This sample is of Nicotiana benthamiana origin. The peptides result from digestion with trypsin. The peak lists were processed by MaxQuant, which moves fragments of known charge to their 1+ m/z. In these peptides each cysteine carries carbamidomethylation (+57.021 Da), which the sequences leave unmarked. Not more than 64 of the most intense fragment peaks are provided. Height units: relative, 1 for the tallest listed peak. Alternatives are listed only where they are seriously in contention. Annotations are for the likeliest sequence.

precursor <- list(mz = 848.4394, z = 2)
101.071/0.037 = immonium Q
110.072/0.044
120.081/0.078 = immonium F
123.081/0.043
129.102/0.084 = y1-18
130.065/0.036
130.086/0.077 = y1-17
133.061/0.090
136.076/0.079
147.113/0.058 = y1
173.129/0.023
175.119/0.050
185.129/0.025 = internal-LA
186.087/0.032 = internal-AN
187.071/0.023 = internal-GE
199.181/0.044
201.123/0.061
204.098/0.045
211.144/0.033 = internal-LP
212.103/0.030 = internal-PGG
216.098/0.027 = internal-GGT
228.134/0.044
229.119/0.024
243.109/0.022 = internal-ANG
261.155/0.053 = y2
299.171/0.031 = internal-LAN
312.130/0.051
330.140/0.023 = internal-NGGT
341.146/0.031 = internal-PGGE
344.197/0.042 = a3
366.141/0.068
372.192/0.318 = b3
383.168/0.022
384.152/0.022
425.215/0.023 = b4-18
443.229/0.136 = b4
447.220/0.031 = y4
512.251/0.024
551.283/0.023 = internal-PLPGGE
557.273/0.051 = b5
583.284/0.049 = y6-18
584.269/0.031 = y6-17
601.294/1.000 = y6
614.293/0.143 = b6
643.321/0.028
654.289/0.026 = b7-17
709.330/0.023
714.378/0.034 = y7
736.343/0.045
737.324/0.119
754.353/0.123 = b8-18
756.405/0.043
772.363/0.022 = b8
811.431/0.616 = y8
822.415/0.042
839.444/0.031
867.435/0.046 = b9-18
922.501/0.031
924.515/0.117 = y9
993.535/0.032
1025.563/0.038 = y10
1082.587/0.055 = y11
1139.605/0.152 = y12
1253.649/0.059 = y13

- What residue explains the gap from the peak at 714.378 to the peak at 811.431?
  The step is 97.053; proline (P) has residue mass 97.053 and matches it.

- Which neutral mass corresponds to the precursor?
  In daltons, 1694.864, from (m/z − 1.00728) × 2.

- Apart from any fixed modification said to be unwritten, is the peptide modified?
  Yes, modified as follows: cyclisation to pyroglutamate on the N-terminus.

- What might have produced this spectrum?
  [Gln->pyro-Glu]-QFLANGGTLPLPGGENK
Confidence: high, 99%

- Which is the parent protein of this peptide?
  Eukaryotic translation initiation factor 5B (LOC104236592, A0A1U7XD98, Nicotiana sylvestris), residues 584 to 600; the same sequence is also encoded elsewhere (other genes: 1).

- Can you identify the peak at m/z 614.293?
  You are looking at b6 at m/z 614.293, which corresponds to the first 6 residues (QFLANG), charge 1+.